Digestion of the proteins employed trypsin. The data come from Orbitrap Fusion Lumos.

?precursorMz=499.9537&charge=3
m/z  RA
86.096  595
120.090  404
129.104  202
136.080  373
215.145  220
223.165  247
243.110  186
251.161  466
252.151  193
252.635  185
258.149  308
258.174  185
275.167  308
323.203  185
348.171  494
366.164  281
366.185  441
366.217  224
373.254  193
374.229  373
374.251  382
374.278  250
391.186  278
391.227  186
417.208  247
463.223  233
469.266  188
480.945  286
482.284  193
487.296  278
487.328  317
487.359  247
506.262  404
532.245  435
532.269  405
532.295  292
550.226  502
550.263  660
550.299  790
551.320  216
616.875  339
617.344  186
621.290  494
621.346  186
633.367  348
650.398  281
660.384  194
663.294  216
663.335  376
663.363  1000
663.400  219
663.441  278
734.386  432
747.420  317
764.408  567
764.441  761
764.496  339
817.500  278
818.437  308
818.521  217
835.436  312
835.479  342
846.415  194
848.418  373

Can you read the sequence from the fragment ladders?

The precursor's neutral mass is 1496.839 Da, given m/z 499.9537 and charge 3+.

y series read C-terminus first; origin at water plus a proton (19.018):
y2 275.167: +256.149 = a gap that may be K + Q (this step gives no order)
y3 374.229: +99.062 = V
y4 487.328: +113.099 = L/I
y5 650.398: +163.070 = Y
y6 764.441: +114.043 = N
y7 835.479: +71.038 = A
From: last y ion; to: whole peptide (MH+); difference: 662.37 = residues not identified by this step

b series, N-terminal end first, starting from the mass of a proton (1.007):
b? 366.185: +365.178 = residues not identified by this step
b? 463.223: +97.038 = P
b? 550.263: +87.040 = S
b? 663.335: +113.072 = L/I
b? 734.386: +71.051 = A
b? 848.418: +114.032 = N

Combined: <365.178>PSLANYLV<256.149>. These steps give only the mass of each gap. L = Leu or Ile.

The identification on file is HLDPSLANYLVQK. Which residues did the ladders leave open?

365.178: HLD, 365.170 by calculation
256.149: QK, 256.154 by calculation
Its calculated mass is 1496.799 Da, and the precursor gives 1496.839.

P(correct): 0.99
What each peak is:
86.096 imm. L/I
129.104 y1-H2O
258.149 y2-NH3
275.167 y2
348.171 b3-H2O
366.185 b3
374.229 y3
463.223 b4
487.328 y4
506.262 b9^2
532.245 b5-H2O
550.263 b5
633.367 y5-NH3
650.398 y5
663.335 b6
734.386 b7
747.420 y6-NH3
764.441 y6
818.437 y7-NH3
835.479 y7
848.418 b8